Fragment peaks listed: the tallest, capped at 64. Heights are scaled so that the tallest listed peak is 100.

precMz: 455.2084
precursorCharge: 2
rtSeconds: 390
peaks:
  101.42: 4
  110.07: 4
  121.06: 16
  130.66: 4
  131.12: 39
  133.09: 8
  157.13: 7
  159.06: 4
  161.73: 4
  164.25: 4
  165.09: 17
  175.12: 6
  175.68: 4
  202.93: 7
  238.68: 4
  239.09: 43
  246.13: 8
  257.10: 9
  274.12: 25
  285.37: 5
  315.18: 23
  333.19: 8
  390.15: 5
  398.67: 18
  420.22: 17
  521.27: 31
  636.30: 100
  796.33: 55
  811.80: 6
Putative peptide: LC[+57.0215]DTSSAR (0.99)
Modified residues: carbamidomethylation on C2
Calculated mass: 908.4022 Da
Mass error: +0.1 ppm
Taxon: Homo sapiens
Matched peaks:
175.12 → y1
246.13 → a2
274.12 → b2
315.18 → y3-H2O
333.19 → y3
390.15 → y7-NH3++
398.67 → y7++
420.22 → y4
521.27 → y5
636.30 → y6
796.33 → y7

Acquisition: The sample was obtained from Homo sapiens. Recorded for this sample: strain: HEK293; material: cells; extract: anti-FLAG immunoprecipitate; treatment: non-targeting siRNA. Proteolysis was carried out with trypsin. Fragmentation was done with HCD.